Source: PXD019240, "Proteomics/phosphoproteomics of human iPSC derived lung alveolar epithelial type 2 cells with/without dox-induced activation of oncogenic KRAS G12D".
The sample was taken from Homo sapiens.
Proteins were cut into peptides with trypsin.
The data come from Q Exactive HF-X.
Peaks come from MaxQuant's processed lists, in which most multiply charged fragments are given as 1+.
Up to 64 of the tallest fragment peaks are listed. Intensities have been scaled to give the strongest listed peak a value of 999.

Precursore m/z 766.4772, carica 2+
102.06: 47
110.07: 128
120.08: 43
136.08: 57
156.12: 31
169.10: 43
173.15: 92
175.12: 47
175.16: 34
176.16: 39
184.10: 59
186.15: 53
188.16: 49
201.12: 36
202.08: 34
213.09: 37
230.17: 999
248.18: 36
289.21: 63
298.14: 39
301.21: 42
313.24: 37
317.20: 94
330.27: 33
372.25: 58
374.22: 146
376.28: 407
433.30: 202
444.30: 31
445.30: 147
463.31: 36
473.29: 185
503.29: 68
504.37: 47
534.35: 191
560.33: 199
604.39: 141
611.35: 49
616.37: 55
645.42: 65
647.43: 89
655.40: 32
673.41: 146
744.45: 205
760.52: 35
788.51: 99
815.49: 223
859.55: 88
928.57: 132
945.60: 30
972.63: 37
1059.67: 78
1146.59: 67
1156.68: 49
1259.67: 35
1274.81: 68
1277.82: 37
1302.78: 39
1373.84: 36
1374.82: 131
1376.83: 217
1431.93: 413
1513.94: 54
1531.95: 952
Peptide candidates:
* (tmt)-SGVSLAALK(succ)K(tmt), highly likely, 90%
Formula: C63[13C]8H124N14[15N]2O20; Mass error: +0.8 ppm; Intensity explained: 60%; Backbone bonds with an ion: 9 of 9; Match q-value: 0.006; Observed mass: 1530.940 Da; Order taken from the database: none
Annotation:
102.06: 47 ?
110.07: 128 ?
120.08: 43 ?
136.08: 57 ?
156.12: 31 ?
169.10: 43 ?
173.15: 92 ?
175.12: 47 ?
175.16: 34 ?
176.16: 39 ?
184.10: 59 ?
186.15: 53 ?
188.16: 49 ?
201.12: 36 ?
202.08: 34 ?
213.09: 37 ?
230.17: 999 intact tag
248.18: 36 ?
289.21: 63 a1
298.14: 39 ?
301.21: 42 ?
313.24: 37 ?
317.20: 94 b1
330.27: 33 ?
372.25: 58 ?
374.22: 146 b2
376.28: 407 y1
433.30: 202 ?
444.30: 31 ?
445.30: 147 a3
463.31: 36 ?
473.29: 185 b3
503.29: 68 ?
504.37: 47 ?
534.35: 191 ?
560.33: 199 b4
604.39: 141 y2
611.35: 49 ?
616.37: 55 ?
645.42: 65 a5
647.43: 89 ?
655.40: 32 b5-H2O
673.41: 146 b5
744.45: 205 b6
760.52: 35 ?
788.51: 99 y4
815.49: 223 b7
859.55: 88 y5
928.57: 132 b8
945.60: 30 ?
972.63: 37 y6
1059.67: 78 y7
1146.59: 67 ?
1156.68: 49 b9
1259.67: 35 ?
1274.81: 68 ?
1277.82: 37 ?
1302.78: 39 ?
1373.84: 36 ?
1374.82: 131 ?
1376.83: 217 ?
1431.93: 413 ?
1513.94: 54 ?
1531.95: 952 p